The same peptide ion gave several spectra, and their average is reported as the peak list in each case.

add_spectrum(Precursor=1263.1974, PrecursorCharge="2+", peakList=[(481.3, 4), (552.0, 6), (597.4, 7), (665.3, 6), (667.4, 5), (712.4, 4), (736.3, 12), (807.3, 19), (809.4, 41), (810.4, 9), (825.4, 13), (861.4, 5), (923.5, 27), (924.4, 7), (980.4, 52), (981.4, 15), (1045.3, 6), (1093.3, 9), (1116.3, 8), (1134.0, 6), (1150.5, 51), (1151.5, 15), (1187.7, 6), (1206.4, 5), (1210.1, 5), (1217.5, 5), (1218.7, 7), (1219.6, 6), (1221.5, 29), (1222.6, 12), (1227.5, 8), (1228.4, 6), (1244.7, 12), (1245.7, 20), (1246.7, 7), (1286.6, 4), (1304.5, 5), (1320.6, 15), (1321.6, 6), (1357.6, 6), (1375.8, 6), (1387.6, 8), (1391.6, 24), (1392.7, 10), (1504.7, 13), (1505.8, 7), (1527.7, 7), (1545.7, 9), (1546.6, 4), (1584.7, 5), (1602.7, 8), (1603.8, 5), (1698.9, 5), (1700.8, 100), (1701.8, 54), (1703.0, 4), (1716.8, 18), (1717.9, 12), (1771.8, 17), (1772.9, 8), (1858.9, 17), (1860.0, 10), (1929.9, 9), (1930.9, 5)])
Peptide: LVAGALAASAPVIAVAGLGNPDQFFR (prob. 99%)
Mods: none; Share of listed intensity explained: 80%; Bonds covered: 14 of 25; Taxon: Rattus norvegicus; Order taken from the database: L1-A7, P11-V12, G17-L18, Q23-R26
Assignments:
* 597.4 = y4
* 667.4 = b8
* 712.4 = y5
* 736.3 = b9-H2O
* 807.3 = b10-H2O
* 809.4 = y6
* 810.4 = y6 M+1
* 825.4 = b10
* 923.5 = y7
* 924.4 = y7 M+1
* 980.4 = y8
* 981.4 = y8 M+1
* 1093.3 = y22 2+ or y9
* 1150.5 = y10
* 1151.5 = y10 M+1
* 1187.7 = b14-H2O
* 1221.5 = y11
* 1222.6 = y11 M+1
* 1286.6 = b15-H2O
* 1320.6 = y12
* 1321.6 = y12 M+1
* 1357.6 = b16-H2O
* 1375.8 = b16
* 1391.6 = y13
* 1392.7 = y13 M+1
* 1504.7 = y14
* 1505.8 = y14 M+1
* 1527.7 = b18-H2O
* 1698.9 = b20-H2O
* 1700.8 = y16
* 1701.8 = y16 M+1
* 1716.8 = b20
* 1717.9 = b20 M+1
* 1771.8 = y17
* 1772.9 = y17 M+1
* 1858.9 = y18
* 1860.0 = y18 M+1
* 1929.9 = y19
* 1930.9 = y19 M+1

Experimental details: Species: Rattus norvegicus. Peptide fragmentation: CID. Expect fragment mass errors of up to 0.5 m/z.